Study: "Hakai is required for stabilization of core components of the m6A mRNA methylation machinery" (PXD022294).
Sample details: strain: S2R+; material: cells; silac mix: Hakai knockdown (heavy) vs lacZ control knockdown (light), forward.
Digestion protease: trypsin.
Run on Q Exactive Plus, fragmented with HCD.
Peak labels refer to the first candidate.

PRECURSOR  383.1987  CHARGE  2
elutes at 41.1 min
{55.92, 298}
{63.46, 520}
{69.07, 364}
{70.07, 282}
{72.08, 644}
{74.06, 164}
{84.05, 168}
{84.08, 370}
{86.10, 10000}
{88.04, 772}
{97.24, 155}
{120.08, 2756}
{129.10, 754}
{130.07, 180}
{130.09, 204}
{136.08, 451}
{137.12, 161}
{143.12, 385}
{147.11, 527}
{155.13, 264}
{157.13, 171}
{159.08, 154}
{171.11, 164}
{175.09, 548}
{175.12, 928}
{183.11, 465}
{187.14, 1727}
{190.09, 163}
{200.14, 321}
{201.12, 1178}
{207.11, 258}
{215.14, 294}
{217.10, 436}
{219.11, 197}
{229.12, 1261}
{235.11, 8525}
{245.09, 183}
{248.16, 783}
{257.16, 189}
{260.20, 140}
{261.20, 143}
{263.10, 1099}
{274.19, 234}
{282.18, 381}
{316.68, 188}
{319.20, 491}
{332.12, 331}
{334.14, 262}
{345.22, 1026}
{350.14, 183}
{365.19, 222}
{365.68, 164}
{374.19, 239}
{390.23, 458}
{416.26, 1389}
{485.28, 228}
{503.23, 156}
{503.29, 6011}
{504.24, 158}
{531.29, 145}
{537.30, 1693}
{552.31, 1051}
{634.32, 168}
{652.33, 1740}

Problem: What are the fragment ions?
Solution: 175.12 [y1]; 274.19 [y2]; 345.22 [y3]; 416.26 [y4]; 503.29 [y5]; 263.10 [b2]; 350.14 [b3]; 257.16 [y2-NH3]; 485.28 [y5-H2O]; 316.68 [y6-H2O^2+]; 245.09 [b2-H2O]; 332.12 [b3-H2O]; 88.04 [a1]; 235.11 [a2]; 374.19 [p-H2O^2+]; 143.12 [internal AV-CO]; 159.08 [internal SA]; 171.11 [internal AV]; 72.08 [imm. V]; 120.08 [imm. F]

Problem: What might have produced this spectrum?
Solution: DFSAAVR [0.99]

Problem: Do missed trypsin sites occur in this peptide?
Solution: No.

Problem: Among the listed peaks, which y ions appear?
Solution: y1, y2, y3, y4 and y5.